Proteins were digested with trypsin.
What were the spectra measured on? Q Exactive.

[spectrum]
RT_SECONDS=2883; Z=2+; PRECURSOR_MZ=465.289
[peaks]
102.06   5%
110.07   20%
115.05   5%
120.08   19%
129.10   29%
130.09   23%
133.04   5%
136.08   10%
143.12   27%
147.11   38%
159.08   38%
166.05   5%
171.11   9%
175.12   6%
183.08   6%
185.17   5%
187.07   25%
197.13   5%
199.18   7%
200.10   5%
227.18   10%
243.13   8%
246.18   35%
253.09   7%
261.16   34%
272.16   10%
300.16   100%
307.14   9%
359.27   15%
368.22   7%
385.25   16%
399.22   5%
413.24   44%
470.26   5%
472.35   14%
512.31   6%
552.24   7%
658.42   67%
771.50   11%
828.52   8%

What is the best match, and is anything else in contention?
TGIGELLVK
Confidence: 99%

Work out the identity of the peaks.
300.16: internal IGE
658.42: y6
413.24: internal IGEL
147.11: y1
159.08: b2
246.18: y2
129.10: y1-H2O
130.09: y1-NH3
359.27: y3
472.35: y4
771.50: y7
272.16: b3
828.52: y8
102.06: imm(E)

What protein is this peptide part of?
AMP-dependent synthetase/ligase domain-containing protein (HMPREF9195_00215, A0AA87TH25, Treponema medium), residues 373 to 381.

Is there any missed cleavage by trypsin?
Count: 0.

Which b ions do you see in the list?
b2 and b3.